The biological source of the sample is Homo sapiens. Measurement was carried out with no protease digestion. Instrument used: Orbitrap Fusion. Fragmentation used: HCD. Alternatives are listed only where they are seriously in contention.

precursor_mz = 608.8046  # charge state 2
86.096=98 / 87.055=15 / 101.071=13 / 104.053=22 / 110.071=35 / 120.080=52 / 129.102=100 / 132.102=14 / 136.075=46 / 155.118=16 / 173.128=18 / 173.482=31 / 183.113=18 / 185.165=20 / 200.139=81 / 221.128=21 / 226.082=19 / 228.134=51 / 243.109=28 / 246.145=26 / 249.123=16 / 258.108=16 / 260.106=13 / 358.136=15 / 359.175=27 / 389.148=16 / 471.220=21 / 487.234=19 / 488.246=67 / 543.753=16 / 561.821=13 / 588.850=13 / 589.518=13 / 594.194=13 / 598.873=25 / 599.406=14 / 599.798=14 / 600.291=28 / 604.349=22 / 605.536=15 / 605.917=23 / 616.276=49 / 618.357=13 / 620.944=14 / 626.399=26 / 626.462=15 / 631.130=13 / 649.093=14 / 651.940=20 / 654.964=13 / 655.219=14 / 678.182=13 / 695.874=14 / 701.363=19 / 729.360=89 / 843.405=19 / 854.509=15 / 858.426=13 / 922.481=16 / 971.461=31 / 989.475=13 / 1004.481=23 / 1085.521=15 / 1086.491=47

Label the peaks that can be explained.
132.102 → y1
246.145 → y2
488.246 → y4
858.426 → y7
989.475 → y8
228.134 → b2
359.175 → b3
487.234 → b4
616.276 → b5
729.360 → b6
843.405 → b7
971.461 → b8
471.220 → y4-NH3
87.055 → a1
200.139 → a2
701.363 → a6
599.798 → parent-H2O++
600.291 → parent-NH3++
243.109 → internal NQ
258.108 → internal QE
260.106 → internal MQ
389.148 → internal MQE
86.096 → Imm-L/I
101.071 → Imm-Q
104.053 → Imm-M

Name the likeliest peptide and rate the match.
NLMQEINQNL (99%)

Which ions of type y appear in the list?
y1, y2, y4, y7 and y8.